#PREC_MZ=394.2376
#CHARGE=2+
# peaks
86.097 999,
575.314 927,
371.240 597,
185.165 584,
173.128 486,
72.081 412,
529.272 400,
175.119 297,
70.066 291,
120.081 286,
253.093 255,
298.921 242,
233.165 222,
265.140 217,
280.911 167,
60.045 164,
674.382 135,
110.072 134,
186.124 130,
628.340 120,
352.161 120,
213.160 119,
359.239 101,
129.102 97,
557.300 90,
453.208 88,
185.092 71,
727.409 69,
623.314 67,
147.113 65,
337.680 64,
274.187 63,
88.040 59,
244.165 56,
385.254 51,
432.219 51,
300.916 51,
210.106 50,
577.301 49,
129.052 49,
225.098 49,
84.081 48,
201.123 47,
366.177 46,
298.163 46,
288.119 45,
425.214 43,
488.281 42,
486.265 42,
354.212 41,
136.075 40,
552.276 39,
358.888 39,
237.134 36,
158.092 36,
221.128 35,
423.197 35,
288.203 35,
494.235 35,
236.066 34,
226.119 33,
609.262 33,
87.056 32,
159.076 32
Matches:
- LVSEAIR - secure
Elemental formula: C34H62N10O11 | Theoretical neutral mass: 786.4600 Da | Precursor mass error: +0.9 ppm | Bonds covered: 6 of 6 | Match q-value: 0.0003 | Order not shown by the fragments: none
Marked peaks:
m/z 60.045: immonium S
m/z 72.081: immonium V
m/z 86.097: immonium L/I
m/z 158.092: y1-NH3
m/z 175.119: y1
m/z 185.165: a2
m/z 213.160: b2
m/z 288.119: int. SEA
m/z 288.203: y2
m/z 359.239: y3
m/z 488.281: y4
m/z 557.300: y5-H2O
m/z 575.314: y5
m/z 674.382: y6

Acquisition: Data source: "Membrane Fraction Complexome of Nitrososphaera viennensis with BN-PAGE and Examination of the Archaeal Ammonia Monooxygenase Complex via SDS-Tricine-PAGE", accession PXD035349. This sample is of Nitrososphaera viennensis EN76 origin. Membrane fractions were isolated by ultracentrifugation, solubilised with DDM and separated by 3-12% BN-PAGE or 15% SDS-Tricine-PAGE. Gel bands were reduced, alkylated and digested with trypsin, chymotrypsin or GluC, then desalted on C18 StageTips. Analysis by nanoLC-MS/MS on a Q Exactive HF-X with HCD. The sample: strain: EN76; material: membrane fraction; medium: freshwater medium with ammonium chloride and pyruvate; setting: continuous bioreactor culture; extract: n-dodecyl-beta-D-maltoside solubilised membrane proteins, gel bands. Proteolysis was carried out with trypsin. Multiply charged fragments may be listed at their singly charged m/z, since the data were charge-deconvoluted.